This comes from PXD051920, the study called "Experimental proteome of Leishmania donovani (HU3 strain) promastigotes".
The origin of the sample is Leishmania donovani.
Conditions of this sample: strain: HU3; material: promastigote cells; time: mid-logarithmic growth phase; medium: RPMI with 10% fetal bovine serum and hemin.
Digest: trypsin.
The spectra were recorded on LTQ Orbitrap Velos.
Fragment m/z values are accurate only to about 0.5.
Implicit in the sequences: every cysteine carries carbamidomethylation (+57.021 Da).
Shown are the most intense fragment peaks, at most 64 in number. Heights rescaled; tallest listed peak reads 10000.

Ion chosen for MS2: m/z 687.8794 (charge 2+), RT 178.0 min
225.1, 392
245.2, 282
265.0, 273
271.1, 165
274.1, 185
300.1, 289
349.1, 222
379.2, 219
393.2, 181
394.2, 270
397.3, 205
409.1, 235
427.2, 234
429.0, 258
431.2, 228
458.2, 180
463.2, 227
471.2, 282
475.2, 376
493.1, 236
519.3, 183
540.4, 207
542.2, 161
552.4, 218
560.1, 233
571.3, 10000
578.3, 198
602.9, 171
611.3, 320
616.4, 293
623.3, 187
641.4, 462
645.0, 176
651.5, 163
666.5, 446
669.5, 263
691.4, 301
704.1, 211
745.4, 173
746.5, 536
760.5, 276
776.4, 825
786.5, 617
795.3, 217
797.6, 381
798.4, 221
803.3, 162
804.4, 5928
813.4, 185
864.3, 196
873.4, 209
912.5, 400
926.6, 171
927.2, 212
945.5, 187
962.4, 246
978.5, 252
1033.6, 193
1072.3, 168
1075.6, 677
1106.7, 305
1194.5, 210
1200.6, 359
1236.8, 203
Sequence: GIEYDLLPWLR, very high, 99%
PTMs: none | Molecular formula: C66H99N15O17 | Monoisotopic mass: 1373.7343 Da | Error: +7.2 ppm | Precursor neutral mass: 1373.744 Da | Residues the ladder does not order: G1-E3, P8-L10
Marked peaks:
225.1, 392 [?]
245.2, 282 [?]
265.0, 273 [?]
271.1, 165 [?]
274.1, 185 [?]
300.1, 289 [b3]
349.1, 222 [?]
379.2, 219 [?]
393.2, 181 [?]
394.2, 270 [?]
397.3, 205 [?]
409.1, 235 [?]
427.2, 234 [?]
429.0, 258 [?]
431.2, 228 [?]
458.2, 180 [?]
463.2, 227 [b4]
471.2, 282 [?]
475.2, 376 [?]
493.1, 236 [?]
519.3, 183 [?]
540.4, 207 [?]
542.2, 161 [?]
552.4, 218 [?]
560.1, 233 [?]
571.3, 10000 [y4]
578.3, 198 [?]
602.9, 171 [?]
611.3, 320 [?]
616.4, 293 [?]
623.3, 187 [?]
641.4, 462 [?]
645.0, 176 [?]
651.5, 163 [?]
666.5, 446 [?]
669.5, 263 [?]
691.4, 301 [b6]
704.1, 211 [?]
745.4, 173 [?]
746.5, 536 [?]
760.5, 276 [?]
776.4, 825 [a7]
786.5, 617 [b7-18]
795.3, 217 [?]
797.6, 381 [y6]
798.4, 221 [y6 isotope]
803.3, 162 [?]
804.4, 5928 [b7]
813.4, 185 [?]
864.3, 196 [?]
873.4, 209 [a8]
912.5, 400 [y7]
926.6, 171 [?]
927.2, 212 [?]
945.5, 187 [?]
962.4, 246 [?]
978.5, 252 [?]
1033.6, 193 [?]
1072.3, 168 [?]
1075.6, 677 [y8]
1106.7, 305 [?]
1194.5, 210 [?]
1200.6, 359 [b10]
1236.8, 203 [?]